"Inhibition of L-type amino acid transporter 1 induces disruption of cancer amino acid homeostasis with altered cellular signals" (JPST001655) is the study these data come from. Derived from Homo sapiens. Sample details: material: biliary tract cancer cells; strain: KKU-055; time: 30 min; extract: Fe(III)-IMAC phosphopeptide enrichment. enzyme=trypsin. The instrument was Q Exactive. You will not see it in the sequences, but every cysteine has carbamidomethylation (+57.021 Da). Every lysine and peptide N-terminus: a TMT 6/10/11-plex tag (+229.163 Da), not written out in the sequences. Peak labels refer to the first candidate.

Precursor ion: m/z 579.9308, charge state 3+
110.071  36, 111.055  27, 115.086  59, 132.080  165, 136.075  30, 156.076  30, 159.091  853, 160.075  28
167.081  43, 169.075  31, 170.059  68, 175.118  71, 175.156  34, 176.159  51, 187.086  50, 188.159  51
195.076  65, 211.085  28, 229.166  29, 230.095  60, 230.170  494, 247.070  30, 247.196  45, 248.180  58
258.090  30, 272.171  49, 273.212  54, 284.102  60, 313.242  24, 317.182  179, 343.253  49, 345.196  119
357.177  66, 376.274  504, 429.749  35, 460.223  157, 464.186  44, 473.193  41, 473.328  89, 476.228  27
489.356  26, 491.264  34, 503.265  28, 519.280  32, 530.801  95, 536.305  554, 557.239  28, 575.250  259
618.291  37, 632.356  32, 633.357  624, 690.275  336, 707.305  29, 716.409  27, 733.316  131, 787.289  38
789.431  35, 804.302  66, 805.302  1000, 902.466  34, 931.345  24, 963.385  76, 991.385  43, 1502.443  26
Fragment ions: 376.274 -> y1 +K, 536.305 -> y2 +C, 633.357 -> y3 +P, 317.182 -> y3 2+, 345.196 -> b1 +D, 460.223 -> b2 +D, 575.250 -> b3 +D, 690.275 -> b4 +D, 805.302 -> b5 +D, 991.385 -> b6 +W, 519.280 -> y2-NH3, 557.239 -> b3-H2O, 787.289 -> b5-H2O, 963.385 -> a6, 230.095 -> int(PC-CO), 258.090 -> int(PC), 159.091 -> Imm-W, 230.170 -> cleaved tag
Proposed sequence: DDDDDWNPCK, 99%
PTMs: only the fixed ones
Molecular formula: C67[13C]8H110N16[15N]2O27S
Matched intensity: 71%
Cleavages seen: 9 of 9
From protein: Importin subunit beta-1 (KPNB1, Q14974)
Peptide ends: one end was not made by the enzyme